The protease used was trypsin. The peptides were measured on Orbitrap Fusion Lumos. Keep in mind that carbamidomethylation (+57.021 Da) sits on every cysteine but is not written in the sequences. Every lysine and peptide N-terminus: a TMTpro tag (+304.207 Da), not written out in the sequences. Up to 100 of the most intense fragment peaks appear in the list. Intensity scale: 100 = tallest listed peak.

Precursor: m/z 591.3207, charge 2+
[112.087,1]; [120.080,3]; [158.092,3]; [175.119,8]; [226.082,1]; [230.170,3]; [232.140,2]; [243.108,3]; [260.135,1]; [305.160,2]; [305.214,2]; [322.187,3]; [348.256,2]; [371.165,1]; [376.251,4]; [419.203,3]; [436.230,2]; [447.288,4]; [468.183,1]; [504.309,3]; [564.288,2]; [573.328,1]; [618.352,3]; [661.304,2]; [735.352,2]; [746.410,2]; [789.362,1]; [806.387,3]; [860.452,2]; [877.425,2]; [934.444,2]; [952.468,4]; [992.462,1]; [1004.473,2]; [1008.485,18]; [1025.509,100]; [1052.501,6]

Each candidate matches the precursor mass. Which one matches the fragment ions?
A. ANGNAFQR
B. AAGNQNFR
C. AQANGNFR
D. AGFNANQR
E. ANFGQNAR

Best fit: B

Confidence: 0.99
Ions assigned: Imm-R-NH3 112.087, Imm-F 120.080, y1-NH3 158.092, y1 175.119, internal-AGN 243.108, y2-NH3 305.160, whole tag 305.214, y2 322.187, a1 348.256, internal-AGNQ 371.165, b1 376.251, y3-NH3 419.203, y3 436.230, b2 447.288, b3 504.309, y4 564.288, b4 618.352, y5-NH3 661.304, y6 735.352, b5 746.410, y7-NH3 789.362, y7 806.387, b6 860.452